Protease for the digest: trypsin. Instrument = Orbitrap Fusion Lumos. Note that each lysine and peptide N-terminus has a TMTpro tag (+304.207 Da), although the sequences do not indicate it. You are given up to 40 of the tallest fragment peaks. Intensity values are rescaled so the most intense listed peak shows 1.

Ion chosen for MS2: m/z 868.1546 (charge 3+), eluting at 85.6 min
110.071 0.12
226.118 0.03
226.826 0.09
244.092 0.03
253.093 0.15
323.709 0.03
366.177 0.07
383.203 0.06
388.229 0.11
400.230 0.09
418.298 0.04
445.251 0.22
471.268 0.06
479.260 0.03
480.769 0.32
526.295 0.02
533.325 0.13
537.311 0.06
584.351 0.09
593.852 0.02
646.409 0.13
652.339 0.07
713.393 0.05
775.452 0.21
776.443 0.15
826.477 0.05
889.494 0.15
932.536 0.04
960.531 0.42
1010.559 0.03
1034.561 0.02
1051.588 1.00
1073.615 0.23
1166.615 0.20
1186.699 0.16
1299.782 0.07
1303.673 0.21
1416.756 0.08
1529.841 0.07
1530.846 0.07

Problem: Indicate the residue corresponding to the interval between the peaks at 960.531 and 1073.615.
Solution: Peak-to-peak difference 113.084; matches leucine or isoleucine (L/I), residue mass 113.084.

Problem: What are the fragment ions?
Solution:
- 110.071: imm(H)
- 226.118: internal PQ
- 244.092: internal EN
- 253.093: internal HD
- 366.177: internal IHD
- 383.203: y3-NH3
- 400.230: y3
- 418.298: b1
- 471.268: y4
- 479.260: internal LIHD
- 526.295: y9++
- 533.325: b2
- 584.351: y5
- 646.409: b3
- 652.339: y11++
- 713.393: y6
- 775.452: b4
- 776.443: b11++
- 826.477: y7
- 889.494: b5
- 932.536: a6
- 960.531: b6
- 1034.561: y9-NH3
- 1051.588: y9
- 1073.615: b7
- 1166.615: y10
- 1186.699: b8
- 1299.782: b9
- 1303.673: y11
- 1416.756: y12
- 1529.841: y13
- 1530.846: y13 isotope

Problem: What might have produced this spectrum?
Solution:
* LDLENAILIHDPQLELAPQR | confident

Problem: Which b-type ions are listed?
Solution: b1, b2, b3, b4, b5, b6, b7, b8, b9 and b11.